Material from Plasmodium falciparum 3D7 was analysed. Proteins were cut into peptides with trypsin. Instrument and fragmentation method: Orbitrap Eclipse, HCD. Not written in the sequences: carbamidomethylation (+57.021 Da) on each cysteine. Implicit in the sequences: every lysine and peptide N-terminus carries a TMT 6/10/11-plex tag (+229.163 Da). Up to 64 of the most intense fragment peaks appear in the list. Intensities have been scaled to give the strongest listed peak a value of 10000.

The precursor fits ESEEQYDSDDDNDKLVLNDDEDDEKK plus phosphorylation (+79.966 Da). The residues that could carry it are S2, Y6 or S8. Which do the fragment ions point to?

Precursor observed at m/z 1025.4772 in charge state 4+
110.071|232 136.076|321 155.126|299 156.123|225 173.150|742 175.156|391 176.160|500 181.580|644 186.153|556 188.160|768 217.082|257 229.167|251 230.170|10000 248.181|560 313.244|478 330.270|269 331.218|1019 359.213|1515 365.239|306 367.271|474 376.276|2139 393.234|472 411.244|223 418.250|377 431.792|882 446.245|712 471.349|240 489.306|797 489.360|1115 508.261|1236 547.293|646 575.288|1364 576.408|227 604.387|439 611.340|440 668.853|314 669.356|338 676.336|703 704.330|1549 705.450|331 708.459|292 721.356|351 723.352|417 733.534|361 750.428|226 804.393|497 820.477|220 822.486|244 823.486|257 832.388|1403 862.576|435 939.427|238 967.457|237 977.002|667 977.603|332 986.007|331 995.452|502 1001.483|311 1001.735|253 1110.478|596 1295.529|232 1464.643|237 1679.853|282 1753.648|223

The modification is on S8: ESEEQYDS[Phospho]DDDNDKLVLNDDEDDEKK. The site that agrees with b6 at 995.452 and b7 at 1110.478 is S8 and not Y6. The observation of b3 at 575.288, b4 at 704.330 and b5 at 832.388 is consistent with S8 and inconsistent with S2.

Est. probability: 0.99
Peak identities: immonium Y at 136.076, cleaved tag at 230.170, a1 at 331.218, b1 at 359.213, y2(2+) at 367.271, y1 at 376.276, a2 at 418.250, y3(2+) at 431.792, b2 at 446.245, y4(2+) at 489.306, a3 at 547.293, b3 at 575.288, y6(2+) at 611.340, y7(2+) at 668.853, y7(2+) 13C at 669.356, a4 at 676.336, b4 at 704.330, y2 at 733.534, a5 at 804.393, b5 at 832.388, y3 at 862.576, a6 at 967.457, y4 at 977.603, b6 at 995.452, b7 at 1110.478, b13-H3PO4 at 1753.648